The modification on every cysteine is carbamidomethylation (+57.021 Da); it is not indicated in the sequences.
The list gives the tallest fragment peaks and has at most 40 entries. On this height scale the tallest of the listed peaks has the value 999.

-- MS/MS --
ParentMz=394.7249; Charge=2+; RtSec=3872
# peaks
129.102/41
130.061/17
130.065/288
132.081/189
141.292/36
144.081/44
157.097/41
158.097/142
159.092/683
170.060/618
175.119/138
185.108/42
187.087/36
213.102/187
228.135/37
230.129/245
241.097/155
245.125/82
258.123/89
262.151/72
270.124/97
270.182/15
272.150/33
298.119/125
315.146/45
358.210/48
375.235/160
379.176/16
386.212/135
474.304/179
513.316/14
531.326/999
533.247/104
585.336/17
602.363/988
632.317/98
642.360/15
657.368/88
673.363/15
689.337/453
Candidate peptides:
1. WAGVLSR (99%)
Calculated monoisotopic mass: 787.4341 Da
Precursor mass error: +1.5 ppm
Cleavages seen: 6 of 6
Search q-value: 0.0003
Protein match: Plakophilin-3 (PKP3, Q9Y446)
Position in protein: 642-648
Organism: Homo sapiens
Order not shown by the fragments: none
Identified fragments:
- int GV-CO, 129.102
- int GV, 157.097
- immonium W, 159.092
- y1, 175.119
- int AGV, 228.135
- a2, 230.129
- y2-NH3, 245.125
- b2, 258.123
- y2, 262.151
- int GVL, 270.182
- b3, 315.146
- y3-NH3, 358.210
- y3, 375.235
- p-NH3 2+, 386.212
- y4, 474.304
- y5-H2O, 513.316
- y5, 531.326
- y6-NH3, 585.336
- y6, 602.363

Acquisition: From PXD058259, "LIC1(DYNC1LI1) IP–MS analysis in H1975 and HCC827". The sample was obtained from Homo sapiens. Sample details: strain: NCI-H1975; material: cell lysate immunoprecipitate; extract: anti-V5 immunoprecipitation, in-gel digest. The digestion used trypsin. Fragmentation used: HCD.